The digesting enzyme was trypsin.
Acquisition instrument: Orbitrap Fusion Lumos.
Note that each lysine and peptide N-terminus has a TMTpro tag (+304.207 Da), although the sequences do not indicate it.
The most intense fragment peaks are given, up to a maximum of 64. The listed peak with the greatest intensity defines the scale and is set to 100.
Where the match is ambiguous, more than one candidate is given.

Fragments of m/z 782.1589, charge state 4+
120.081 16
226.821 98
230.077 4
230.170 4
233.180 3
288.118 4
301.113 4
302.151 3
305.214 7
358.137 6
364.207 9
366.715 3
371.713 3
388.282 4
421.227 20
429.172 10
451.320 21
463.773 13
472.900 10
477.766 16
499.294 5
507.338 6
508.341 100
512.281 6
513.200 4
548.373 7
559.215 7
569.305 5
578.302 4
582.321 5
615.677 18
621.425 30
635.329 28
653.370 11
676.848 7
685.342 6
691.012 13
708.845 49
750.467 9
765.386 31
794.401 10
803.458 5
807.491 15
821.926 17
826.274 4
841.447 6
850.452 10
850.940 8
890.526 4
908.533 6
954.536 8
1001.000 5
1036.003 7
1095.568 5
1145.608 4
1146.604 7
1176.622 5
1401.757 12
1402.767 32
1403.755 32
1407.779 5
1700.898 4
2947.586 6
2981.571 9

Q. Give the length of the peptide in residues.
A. Length: 24 residues.

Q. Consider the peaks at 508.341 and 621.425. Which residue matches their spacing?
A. Observed difference: 113.084. Matching residue: leucine or isoleucine (L/I). Residue mass: 113.084.

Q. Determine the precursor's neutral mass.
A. With 1.00728 as the proton mass, (m/z − 1.00728) × 4 = 3124.606 Da.

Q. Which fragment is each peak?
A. {"y2": 508.34, "b10²⁺": 708.85, "b11²⁺": 765.39, "y3": 621.43, "b9²⁺": 635.33, "y1": 451.32, "b5²⁺": 421.23, "b12²⁺": 821.93, "b6²⁺": 477.77, "Imm-F": 120.08, "y5": 807.49, "b4²⁺": 364.21, "y4": 750.47, "b6": 954.54, "intact tag": 305.21, "b17²⁺": 1036.00, "b7-H2O²⁺": 512.28, "b5": 841.45, "y6": 908.53, "GADN internal": 358.14, "b2": 499.29, "b8-H2O²⁺": 569.31, "b8²⁺": 578.30, "y6-H2O": 890.53, "ADN internal": 301.11, "TGE internal": 288.12, "DN internal": 230.08}

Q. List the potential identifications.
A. GHLDNISNNM(ox)LLGADNAFTGEIGK
Chance of being right: 99%
Runners-up: none

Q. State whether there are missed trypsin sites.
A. No.

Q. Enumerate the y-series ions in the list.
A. y1, y2, y3, y4, y5 and y6.